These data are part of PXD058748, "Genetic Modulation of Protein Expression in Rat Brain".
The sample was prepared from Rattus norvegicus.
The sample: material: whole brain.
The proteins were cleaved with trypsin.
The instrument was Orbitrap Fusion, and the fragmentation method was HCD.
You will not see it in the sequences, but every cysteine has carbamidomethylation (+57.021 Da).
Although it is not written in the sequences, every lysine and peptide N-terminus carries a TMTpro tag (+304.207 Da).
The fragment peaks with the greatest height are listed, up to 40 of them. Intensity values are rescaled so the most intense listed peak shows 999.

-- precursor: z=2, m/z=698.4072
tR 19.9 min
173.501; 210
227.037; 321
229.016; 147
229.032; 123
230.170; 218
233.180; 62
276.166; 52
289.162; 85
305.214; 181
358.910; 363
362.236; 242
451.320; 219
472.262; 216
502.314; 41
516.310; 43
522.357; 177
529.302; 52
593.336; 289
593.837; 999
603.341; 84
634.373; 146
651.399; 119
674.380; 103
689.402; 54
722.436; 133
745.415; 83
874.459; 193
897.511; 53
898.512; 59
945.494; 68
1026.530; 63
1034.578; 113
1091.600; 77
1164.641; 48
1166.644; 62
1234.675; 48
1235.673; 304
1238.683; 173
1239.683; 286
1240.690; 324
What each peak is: y1 +K at 451.320, y2 +A at 522.357, y3 +E at 651.399, y4 +A at 722.436, y8 at 1034.578, b1 +G at 362.236, b3 +PG at 516.310, b4 +S at 603.341, b5 +A at 674.380, b6 +A at 745.415, b7 +E at 874.459, b8 +A at 945.494, y3-NH3 at 634.373, precursor-H2O++ at 689.402, cleaved tag at 305.214
Peptide: GPGSAAEAK
Estimated probability: 0.99
Close rivals: none
PTMs: only the fixed ones | Molecular formula: C48[13C]14H104N12[15N]4O19 | Calculated mass: 1394.8015 Da | Precursor error: -1.2 ppm | Backbone bonds with an ion: 7 of 8 | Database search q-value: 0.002 | Organism: Rattus norvegicus | Measured neutral mass: 1394.800 Da | Residues the ladder does not order: P2-G3